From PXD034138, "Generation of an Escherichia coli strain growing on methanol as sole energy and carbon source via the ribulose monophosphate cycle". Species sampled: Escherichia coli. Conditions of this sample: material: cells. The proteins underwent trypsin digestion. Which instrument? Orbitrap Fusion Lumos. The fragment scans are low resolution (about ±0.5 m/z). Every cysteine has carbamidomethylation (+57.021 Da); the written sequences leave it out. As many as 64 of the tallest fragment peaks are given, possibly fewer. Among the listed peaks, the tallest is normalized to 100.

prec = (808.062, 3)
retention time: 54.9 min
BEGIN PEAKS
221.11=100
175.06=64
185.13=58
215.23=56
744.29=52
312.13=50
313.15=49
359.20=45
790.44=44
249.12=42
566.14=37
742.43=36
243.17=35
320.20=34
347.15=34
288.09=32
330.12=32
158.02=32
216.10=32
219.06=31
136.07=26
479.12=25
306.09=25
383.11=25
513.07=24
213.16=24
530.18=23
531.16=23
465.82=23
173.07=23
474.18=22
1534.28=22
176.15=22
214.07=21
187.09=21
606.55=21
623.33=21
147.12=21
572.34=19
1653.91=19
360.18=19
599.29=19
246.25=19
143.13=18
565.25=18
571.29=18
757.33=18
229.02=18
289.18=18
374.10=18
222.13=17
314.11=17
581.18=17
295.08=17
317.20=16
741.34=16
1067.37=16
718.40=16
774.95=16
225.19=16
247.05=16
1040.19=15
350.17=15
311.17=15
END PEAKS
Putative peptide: TFAANTIRDNGTDDQTRADIAR
Confidence in the match: 90%
Alternative assignments: -
Mods: none | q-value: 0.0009 | From protein: tRNA N6-adenosine threonylcarbamoyltransferase (tsaD, Q8XBK3) | Location: 216-237 | Organism: Escherichia coli
Ions assigned:
  175.06 y1
  221.11 a2
  229.02 y2-NH3
  246.25 y2
  249.12 b2
  320.20 b3
  359.20 y3
  465.82 y8^2
  474.18 y4
  572.34 b11-H2O^2
  581.18 b11^2 or y10^2
  606.55 y16^3 or b6